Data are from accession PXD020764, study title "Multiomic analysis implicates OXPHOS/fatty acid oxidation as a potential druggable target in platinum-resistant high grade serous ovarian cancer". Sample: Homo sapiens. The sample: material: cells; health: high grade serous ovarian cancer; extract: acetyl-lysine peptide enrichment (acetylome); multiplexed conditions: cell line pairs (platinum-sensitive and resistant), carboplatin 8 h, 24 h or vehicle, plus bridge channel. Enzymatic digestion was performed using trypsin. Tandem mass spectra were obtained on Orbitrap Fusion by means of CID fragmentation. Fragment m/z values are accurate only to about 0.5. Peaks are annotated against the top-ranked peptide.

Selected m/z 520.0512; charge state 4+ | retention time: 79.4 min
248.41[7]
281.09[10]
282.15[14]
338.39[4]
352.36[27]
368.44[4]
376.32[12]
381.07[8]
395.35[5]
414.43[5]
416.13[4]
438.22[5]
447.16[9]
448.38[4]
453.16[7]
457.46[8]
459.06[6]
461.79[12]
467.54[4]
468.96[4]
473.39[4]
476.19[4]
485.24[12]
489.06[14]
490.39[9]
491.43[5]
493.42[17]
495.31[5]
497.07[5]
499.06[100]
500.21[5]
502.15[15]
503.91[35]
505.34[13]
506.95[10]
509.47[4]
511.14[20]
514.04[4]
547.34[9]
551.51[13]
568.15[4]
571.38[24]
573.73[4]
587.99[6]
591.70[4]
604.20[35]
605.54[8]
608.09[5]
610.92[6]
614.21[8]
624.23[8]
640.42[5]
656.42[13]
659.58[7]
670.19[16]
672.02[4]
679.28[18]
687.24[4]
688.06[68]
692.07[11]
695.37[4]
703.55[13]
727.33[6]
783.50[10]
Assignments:
- 376.32: y1+
- 490.39: y2+
- 547.34: y3+
- 489.06: y7++
- 659.58: y10++
- 688.06: y11++
- 604.20: b3+
- 703.55: b4+
- 551.51: b8++
- 608.09: b9++
- 672.02: b10++
- 457.46: b2+ or b7-H2O++
What it could be: {"[TMT6plex]-INFVGGNK[Acetyl]LQSTGNK[TMT6plex]": 0.99}
Molecular formula: C86[13C]8H155N23[15N]2O27
Monoisotopic mass: 2076.1733 Da
Precursor error: +1.1 ppm
Bonds covered: 9 of 14
Protein match: Zinc finger RNA-binding protein (ZFR, Q96KR1)
Residues: 502-516
Protein's organism: Homo sapiens
Observed mass: 2076.176 Da
Residues whose order the peaks leave open: I1-F3, G6-K8, S11-T12